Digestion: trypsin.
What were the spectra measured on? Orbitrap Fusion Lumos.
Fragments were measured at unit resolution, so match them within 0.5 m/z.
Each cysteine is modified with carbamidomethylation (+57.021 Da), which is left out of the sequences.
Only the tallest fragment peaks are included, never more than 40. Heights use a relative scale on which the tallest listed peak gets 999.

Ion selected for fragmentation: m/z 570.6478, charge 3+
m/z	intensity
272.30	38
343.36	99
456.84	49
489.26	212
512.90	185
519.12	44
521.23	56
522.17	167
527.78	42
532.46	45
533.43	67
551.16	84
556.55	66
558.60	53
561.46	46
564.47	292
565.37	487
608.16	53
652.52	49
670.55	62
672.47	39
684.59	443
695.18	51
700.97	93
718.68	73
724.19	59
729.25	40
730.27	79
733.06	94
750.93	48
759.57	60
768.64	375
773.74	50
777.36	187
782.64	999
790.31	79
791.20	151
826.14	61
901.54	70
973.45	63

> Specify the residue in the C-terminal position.
Lysine, i.e. K.

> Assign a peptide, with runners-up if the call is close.
RPPSTAAKSERGEPVK
Estimated probability: 99%
Alternative assignments: none close

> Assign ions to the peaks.
901.54  y8
551.16  y10++
777.36  y15++
684.59  b13++
733.06  b14++
489.26  b14+++
782.64  b15++
768.64  y15-H2O++
521.23  b5-H2O
343.36  y3 or y6++
522.17  b5-NH3 or b15+++

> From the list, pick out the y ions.
y8, y10 and y15.

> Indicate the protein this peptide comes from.
Microtubule-associated protein (LOC110082048, A0ABM5GRP7), residues 367 to 382.